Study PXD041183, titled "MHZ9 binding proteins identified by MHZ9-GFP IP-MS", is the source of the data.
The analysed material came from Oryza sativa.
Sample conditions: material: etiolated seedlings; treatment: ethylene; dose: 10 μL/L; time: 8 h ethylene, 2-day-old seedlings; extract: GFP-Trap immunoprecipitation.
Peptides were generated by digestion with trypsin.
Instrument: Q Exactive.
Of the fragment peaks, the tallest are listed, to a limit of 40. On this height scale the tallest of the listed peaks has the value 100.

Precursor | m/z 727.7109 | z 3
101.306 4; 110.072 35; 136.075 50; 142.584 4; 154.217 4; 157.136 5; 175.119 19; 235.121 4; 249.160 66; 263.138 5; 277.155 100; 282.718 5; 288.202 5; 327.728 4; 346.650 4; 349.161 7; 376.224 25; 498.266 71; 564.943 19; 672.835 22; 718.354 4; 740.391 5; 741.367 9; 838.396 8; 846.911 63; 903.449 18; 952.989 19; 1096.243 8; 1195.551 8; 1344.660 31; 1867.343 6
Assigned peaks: 175.119 -> y1 +R, 498.266 -> y4 +PPE, 740.391 -> y6 +LE, 1344.660 -> y11, 672.835 -> y11^2, 741.367 -> y12^2 +H, 846.911 -> y14^2 +PN, 903.449 -> y15^2 +L, 952.989 -> y16^2 +V, 277.155 -> b2 +LY, 376.224 -> b3 +V, 838.396 -> y14-17^2, 249.160 -> a2, 263.138 -> YV internal, 349.161 -> PNH internal, 110.072 -> imm H, 136.075 -> imm Y
Top hit: LYVLPNHPNQQHLEPPER (probable)
Mods: none | Formula: C98H149N29O28 | Theoretical neutral mass: 2180.1127 Da | Error: -0.8 ppm | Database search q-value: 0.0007